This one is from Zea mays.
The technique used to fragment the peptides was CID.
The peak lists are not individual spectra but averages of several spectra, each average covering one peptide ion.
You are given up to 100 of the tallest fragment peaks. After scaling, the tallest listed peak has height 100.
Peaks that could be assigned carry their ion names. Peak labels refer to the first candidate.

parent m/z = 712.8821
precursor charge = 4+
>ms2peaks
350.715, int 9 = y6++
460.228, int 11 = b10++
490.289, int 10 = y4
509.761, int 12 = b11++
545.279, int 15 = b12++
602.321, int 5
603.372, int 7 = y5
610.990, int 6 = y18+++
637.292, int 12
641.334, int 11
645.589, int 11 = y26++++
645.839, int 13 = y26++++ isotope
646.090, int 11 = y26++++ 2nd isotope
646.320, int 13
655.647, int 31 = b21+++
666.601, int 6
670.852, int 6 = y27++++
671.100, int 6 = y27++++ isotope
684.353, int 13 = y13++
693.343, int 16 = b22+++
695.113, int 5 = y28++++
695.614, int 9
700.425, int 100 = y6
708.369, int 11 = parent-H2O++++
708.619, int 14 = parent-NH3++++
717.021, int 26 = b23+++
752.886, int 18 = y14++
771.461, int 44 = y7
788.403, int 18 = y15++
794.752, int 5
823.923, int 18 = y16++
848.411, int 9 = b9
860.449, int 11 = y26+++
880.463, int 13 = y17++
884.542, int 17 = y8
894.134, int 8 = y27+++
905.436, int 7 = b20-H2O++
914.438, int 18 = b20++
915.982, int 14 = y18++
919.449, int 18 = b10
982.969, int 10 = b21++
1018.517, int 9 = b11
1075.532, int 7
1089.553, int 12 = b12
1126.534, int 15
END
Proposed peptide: APTPTHTAAAVALAAHDSSGHLAPLTITR
Estimated probability: 99%
Matched intensity: 88%
Bond coverage: 17 of 28